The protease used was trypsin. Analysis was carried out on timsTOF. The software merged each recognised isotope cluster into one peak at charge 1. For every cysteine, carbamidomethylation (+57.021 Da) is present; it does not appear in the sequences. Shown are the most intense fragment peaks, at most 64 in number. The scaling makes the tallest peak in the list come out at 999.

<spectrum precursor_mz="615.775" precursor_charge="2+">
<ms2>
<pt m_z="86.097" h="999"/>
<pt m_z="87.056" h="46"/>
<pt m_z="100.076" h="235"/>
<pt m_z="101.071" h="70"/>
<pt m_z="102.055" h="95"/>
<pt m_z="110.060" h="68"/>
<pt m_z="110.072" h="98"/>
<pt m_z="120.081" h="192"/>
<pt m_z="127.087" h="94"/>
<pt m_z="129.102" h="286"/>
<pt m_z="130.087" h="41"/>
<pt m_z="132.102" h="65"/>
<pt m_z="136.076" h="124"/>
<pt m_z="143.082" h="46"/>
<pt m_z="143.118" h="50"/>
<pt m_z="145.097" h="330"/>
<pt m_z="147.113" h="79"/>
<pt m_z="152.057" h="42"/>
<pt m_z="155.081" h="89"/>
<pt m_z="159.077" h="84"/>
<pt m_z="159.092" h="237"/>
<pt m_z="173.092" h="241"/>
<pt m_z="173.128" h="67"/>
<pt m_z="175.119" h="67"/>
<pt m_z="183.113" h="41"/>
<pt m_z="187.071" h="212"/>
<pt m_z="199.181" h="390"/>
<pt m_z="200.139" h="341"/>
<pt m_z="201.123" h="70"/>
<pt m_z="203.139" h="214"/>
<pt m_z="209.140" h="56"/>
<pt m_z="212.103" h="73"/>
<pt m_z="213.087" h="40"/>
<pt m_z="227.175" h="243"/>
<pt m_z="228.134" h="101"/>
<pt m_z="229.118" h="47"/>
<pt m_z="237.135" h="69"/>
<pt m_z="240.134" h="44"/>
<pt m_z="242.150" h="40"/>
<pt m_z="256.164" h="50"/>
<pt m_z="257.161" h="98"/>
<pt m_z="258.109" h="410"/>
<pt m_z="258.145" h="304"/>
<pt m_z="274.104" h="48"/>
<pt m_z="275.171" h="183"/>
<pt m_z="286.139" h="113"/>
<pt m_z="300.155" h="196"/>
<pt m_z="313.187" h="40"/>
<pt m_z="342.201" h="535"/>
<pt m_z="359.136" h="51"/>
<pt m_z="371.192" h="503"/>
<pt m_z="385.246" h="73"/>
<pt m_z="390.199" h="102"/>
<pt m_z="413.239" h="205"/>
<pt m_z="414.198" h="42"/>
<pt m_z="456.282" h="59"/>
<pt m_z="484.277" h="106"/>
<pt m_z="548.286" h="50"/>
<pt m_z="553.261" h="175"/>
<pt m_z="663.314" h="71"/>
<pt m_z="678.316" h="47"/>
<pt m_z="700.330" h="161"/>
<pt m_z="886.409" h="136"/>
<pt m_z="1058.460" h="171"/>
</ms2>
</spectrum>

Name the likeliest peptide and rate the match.
ATGDWFYDQK (confidence 99%)

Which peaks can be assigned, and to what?
* 101.071 = immonium Q
* 120.081 = immonium F
* 129.102 = y1-H2O+
* 130.087 = y1-NH3+
* 136.076 = immonium Y
* 145.097 = a2+
* 147.113 = y1+
* 155.081 = b2-H2O+
* 159.092 = immonium W
* 173.092 = b2+
* 212.103 = b3-H2O+
* 257.161 = y2-H2O+
* 258.145 = y2-NH3+
* 274.104 = TGD internal
* 275.171 = y2+
* 359.136 = GDW internal
* 390.199 = y3+
* 553.261 = y4+
* 700.330 = y5+
* 886.409 = y6+
* 1058.460 = y8+